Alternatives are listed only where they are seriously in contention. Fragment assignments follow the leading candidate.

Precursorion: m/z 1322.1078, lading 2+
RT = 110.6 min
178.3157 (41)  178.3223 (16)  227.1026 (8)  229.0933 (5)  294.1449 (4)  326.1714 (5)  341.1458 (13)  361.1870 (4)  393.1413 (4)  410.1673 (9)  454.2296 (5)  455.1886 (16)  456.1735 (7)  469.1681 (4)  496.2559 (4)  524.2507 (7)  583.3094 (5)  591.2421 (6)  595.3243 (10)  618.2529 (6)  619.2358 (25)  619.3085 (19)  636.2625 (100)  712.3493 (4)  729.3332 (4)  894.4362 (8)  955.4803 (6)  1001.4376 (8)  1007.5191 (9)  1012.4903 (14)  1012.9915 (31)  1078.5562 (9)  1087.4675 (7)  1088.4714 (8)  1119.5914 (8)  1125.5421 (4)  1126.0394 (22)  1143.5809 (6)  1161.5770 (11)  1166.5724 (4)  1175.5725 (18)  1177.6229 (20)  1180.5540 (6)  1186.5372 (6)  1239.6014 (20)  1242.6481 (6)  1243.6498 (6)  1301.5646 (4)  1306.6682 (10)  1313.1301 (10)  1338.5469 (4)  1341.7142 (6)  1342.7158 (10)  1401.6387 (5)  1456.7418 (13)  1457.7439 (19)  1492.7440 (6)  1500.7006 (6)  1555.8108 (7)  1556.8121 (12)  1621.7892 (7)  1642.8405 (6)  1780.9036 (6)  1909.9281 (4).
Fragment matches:
mz,ion
636.26,y5
619.24,y5-NH3
1177.62,b11
455.19,internal PENN
341.15,internal PEN
595.32,b5
1306.67,b12
1078.56,b10
1007.52,b9
410.17,y3
894.44,b8
1621.79,b14
1492.74,b13
618.25,y5-H2O
583.31,internal PSDIAV
393.14,y3-NH3
496.26,internal KGFY
Best hit: VKGFYPSDIAVEWESNGQPENNY
Confidence in the match: fairly confident, 90%
Not ruled out: none found
Chemical formula: C119H167N29O40
Theoretical neutral mass: 2642.1925 Da
Intensity explained: 37%
Observed mass: 2642.201 Da

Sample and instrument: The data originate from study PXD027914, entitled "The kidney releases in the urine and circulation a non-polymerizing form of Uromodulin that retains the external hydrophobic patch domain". Biological source: Homo sapiens. Conditions of this sample: method: Orbitrap Fusion Lumos, chymotrypsin digest, EThcD. The digestion used chymotrypsin. Which fragmentation method? HCD.